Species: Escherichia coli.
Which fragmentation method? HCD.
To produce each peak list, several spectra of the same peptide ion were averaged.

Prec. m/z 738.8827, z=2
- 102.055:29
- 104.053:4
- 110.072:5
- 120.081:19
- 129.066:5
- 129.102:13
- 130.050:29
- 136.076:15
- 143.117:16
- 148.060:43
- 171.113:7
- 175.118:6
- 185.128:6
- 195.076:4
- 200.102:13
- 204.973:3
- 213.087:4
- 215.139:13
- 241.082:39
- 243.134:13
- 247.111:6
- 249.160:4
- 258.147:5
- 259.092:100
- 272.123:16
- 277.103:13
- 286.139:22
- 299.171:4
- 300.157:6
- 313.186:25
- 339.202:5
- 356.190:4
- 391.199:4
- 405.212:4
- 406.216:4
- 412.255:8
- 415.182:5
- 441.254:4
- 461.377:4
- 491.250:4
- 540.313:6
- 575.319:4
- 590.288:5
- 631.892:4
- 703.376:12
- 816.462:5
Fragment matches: 148.060 -> y1 +E, 277.103 -> y2 +E, 185.128 -> b2 +IA, 313.186 -> b3 +Q, 412.255 -> b4 +V, 540.313 -> b5 +Q, 703.376 -> b6 +Y, 816.462 -> b7 +L, 130.050 -> y1-H2O, 259.092 -> y2-H2O, 143.117 -> internal GL-CO, 171.113 -> internal GL, 200.102 -> internal AQ, 215.139 -> internal LE-CO, 243.134 -> internal LE, 272.123 -> internal VDG, 286.139 -> internal DGL, 299.171 -> internal AQV, 300.157 -> internal GLE, 356.190 -> internal QVQ, 391.199 -> internal VQY, 405.212 -> internal QYL, 415.182 -> internal DGLE, 491.250 -> internal YLVD, 102.055 -> Imm-E, 136.076 -> Imm-Y
Ranked matches:
1. IAQVQYLVDGLEE (prob. 0.99)
Mods: none
Bonds covered: 8 of 12
Residues whose order the peaks leave open: I1-A2, V8-L11